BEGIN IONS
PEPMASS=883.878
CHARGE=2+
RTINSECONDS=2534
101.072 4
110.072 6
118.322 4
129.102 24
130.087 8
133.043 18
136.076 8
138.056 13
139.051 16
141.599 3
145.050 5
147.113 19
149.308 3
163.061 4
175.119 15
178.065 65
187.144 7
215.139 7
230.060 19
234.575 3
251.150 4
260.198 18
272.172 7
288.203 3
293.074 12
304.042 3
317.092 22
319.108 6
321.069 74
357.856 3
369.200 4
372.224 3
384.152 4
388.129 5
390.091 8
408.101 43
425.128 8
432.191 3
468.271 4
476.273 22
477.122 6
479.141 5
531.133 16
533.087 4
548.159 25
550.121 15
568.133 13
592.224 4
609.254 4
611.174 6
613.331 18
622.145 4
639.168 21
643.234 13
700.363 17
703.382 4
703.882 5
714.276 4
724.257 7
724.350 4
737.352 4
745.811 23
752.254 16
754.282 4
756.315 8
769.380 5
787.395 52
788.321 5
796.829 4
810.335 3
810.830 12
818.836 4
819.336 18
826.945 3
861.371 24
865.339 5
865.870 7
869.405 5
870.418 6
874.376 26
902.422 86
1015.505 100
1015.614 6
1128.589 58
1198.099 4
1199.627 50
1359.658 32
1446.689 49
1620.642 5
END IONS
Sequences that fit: {"C(cam)C(cam)SC(cam)ALLDSSHSELK": "very high"}
Monoisotopic mass: 1765.7433 Da; Bond coverage: 12 of 14; Order taken from the database: S12-E13
Fragment ions: Imm-H = 110.072; y1-H2O = 129.102; y1-NH3 = 130.087; a1 = 133.043; y1 = 147.113; y2 = 260.198; a2 = 293.074; internal SC(cam)A = 319.108; b2 = 321.069; b3-H2O = 390.091; b3 = 408.101; internal SC(cam)AL = 432.191; y4 = 476.273; internal C(cam)SC(cam)A = 479.141; b4-H2O = 550.121; b4 = 568.133; a5 = 611.174; y5 = 613.331; b5 = 639.168; y6 = 700.363; a6 = 724.257; b6 = 752.254; b13^2 = 754.282; y7-H2O = 769.380; y7 = 787.395; b14^2 = 810.830; b7 = 865.339; y8 = 902.422; y9 = 1015.505; y10 = 1128.589; y11 = 1199.627; y12 = 1359.658; y13 = 1446.689; b14 = 1620.642

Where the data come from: This one is from Homo sapiens. Sample details: material: kidney tissue; method: LC-MS/MS, Q Exactive HF. Dissociation method: HCD.